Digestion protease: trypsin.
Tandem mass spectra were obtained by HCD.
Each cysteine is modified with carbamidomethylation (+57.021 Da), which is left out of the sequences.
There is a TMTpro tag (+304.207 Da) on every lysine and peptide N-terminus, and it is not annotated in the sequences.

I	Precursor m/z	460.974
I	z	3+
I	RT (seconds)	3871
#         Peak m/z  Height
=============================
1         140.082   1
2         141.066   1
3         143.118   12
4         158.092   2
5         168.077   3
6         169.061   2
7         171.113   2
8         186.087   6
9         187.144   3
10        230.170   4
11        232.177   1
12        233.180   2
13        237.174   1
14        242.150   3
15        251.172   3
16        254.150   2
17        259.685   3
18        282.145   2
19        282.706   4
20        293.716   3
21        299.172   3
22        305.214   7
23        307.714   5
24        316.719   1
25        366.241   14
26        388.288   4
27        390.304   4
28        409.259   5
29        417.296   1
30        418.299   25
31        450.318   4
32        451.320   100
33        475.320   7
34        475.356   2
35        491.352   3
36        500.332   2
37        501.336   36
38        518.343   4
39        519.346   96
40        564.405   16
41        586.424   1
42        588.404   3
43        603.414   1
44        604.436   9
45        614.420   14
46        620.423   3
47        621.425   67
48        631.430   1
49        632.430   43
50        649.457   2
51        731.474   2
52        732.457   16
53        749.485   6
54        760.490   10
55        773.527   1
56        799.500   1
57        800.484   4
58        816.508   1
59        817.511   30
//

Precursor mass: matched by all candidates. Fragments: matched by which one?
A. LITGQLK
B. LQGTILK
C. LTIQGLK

The answer is C, LTIQGLK. Matches among the b and y ions: 7 for A, 5 for B and 10 for C.

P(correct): 0.99
Fragment ions:
m/z 143.118: internal GL-CO
m/z 158.092: internal QG-CO
m/z 171.113: internal GL
m/z 186.087: internal QG
m/z 242.150: internal IQ
m/z 282.706: y2++
m/z 299.172: internal IQG
m/z 305.214: whole tag
m/z 390.304: a1
m/z 418.299: b1
m/z 451.320: y1
m/z 491.352: a2
m/z 501.336: b2-H2O
m/z 519.346: b2
m/z 564.405: y2
m/z 603.414: y3-H2O
m/z 604.436: a3
m/z 614.420: b3-H2O
m/z 621.425: y3
m/z 632.430: b3
m/z 731.474: y4-H2O
m/z 732.457: y4-NH3
m/z 749.485: y4
m/z 760.490: b4
m/z 799.500: b5-H2O
m/z 800.484: b5-NH3
m/z 817.511: b5